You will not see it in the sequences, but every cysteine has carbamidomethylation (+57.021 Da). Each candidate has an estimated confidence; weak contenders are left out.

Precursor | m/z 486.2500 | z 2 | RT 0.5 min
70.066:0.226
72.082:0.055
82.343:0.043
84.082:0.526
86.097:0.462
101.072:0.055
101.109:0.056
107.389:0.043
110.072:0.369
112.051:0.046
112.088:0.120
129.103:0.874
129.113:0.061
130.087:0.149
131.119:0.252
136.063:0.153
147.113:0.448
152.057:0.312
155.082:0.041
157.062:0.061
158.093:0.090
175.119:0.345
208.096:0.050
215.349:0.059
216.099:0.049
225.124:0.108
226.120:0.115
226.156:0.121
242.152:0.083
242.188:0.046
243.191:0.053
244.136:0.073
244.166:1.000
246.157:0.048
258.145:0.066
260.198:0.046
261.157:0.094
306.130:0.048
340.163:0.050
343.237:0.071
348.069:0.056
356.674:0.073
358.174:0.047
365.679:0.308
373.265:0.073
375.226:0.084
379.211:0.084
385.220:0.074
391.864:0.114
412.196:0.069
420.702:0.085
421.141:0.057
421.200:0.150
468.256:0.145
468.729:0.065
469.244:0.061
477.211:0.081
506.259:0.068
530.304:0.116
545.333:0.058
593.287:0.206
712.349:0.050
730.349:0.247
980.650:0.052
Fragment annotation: y1 (147.113), y2 (261.157), y4²⁺ (225.124), y5 (506.259), y6 (593.287), y7 (730.349), y7²⁺ (365.679), b2 (242.152), b3 (379.211), y1-H2O (129.103), y1-NH3 (130.087), y7-H2O²⁺ (356.674), y8-H2O²⁺ (420.702), y8-NH3²⁺ (421.200), immonium K-NH3 (84.082), immonium L/I (86.097), immonium Q (101.072), immonium K (101.109), immonium H (110.072)
Suggested sequence: LQHSGSTNK - near certain
Modifications: none; Elemental formula: C39H66N14O15; Calculated monoisotopic mass: 970.4832 Da; Precursor mass error: +2.3 ppm; Bond coverage: 6 of 8; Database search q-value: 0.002; Source protein: Probable helicase with zinc finger domain (HELZ, P42694); Stretches of unproven order: L1-Q2, S6-T7

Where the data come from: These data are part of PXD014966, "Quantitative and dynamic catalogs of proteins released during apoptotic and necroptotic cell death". The material is from Homo sapiens. Urea denaturation and sonication, DTT reduction, iodoacetamide alkylation, LysC/trypsin overnight digestion, C18 StageTip cleanup; label-free LC-MS/MS on Orbitrap instruments. Recorded for this sample: time: 1 h; method: label-free. The enzyme used for digestion was trypsin. How were the ions fragmented? By HCD.